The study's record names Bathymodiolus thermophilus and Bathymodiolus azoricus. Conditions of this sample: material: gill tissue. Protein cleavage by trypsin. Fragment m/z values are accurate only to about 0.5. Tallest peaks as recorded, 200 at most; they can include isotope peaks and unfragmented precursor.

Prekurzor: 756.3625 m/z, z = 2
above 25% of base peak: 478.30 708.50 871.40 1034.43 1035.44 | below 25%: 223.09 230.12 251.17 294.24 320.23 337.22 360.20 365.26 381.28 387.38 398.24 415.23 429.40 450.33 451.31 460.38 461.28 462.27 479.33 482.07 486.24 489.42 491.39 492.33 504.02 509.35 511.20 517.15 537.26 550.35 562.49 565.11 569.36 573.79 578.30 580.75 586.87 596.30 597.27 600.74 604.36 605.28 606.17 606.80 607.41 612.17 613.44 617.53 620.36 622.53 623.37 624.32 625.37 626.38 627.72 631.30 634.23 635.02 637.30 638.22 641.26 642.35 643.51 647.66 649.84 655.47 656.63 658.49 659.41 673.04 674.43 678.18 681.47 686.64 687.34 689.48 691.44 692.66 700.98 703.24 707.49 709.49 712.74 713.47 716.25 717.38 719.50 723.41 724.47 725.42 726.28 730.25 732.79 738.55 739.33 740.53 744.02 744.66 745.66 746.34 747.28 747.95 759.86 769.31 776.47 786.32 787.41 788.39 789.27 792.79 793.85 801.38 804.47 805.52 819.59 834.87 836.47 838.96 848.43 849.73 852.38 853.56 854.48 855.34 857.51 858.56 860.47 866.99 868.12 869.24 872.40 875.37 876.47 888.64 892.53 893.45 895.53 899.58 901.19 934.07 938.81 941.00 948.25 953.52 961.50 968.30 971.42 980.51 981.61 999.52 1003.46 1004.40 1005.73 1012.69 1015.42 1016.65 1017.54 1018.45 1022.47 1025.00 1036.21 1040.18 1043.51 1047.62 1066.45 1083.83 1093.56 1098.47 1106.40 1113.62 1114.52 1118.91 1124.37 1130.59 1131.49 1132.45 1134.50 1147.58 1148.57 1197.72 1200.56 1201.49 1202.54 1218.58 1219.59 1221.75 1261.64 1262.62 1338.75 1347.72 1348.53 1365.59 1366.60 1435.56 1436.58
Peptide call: SYNIYYAQQSFK
How sure: 0.99
Other contenders: none in contention
Mods: none; Monoisotopic mass: 1510.7092 Da; Precursor error: +0.8 ppm; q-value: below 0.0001; Precursor neutral mass: 1510.710 Da; Order not fixed by the main ion series: S1-Y2
What each peak is: [(223.09, "a2"), (294.24, "y2"), (337.22, "a3"), (365.26, "b3"), (381.28, "y3"), (450.33, "a4"), (460.38, "b4-H2O"), (478.30, "b4"), (479.33, "b4 iso1"), (509.35, "y4"), (620.36, "y5-NH3"), (623.37, "b5-H2O"), (624.32, "b5-NH3"), (625.37, "b5-NH3 iso1"), (637.30, "y5"), (638.22, "y5 iso1"), (641.26, "b5"), (642.35, "b5 iso1"), (708.50, "y6"), (709.49, "y6 iso1"), (747.28, "p-H2O 2+"), (786.32, "b6-H2O"), (804.47, "b6"), (805.52, "b6 iso1"), (857.51, "b7-H2O"), (858.56, "b7-H2O iso1"), (871.40, "y7"), (872.40, "y7 iso1"), (875.37, "b7"), (876.47, "b7 iso1"), (1003.46, "b8"), (1004.40, "b8 iso1"), (1034.43, "y8"), (1035.44, "y8 iso1"), (1114.52, "b9-NH3"), (1130.59, "y9-NH3"), (1131.49, "b9"), (1132.45, "b9 iso1"), (1147.58, "y9"), (1148.57, "y9 iso1"), (1201.49, "b10-NH3"), (1202.54, "b10-NH3 iso1"), (1218.58, "b10"), (1219.59, "b10 iso1"), (1261.64, "y10"), (1365.59, "b11"), (1366.60, "b11 iso1")]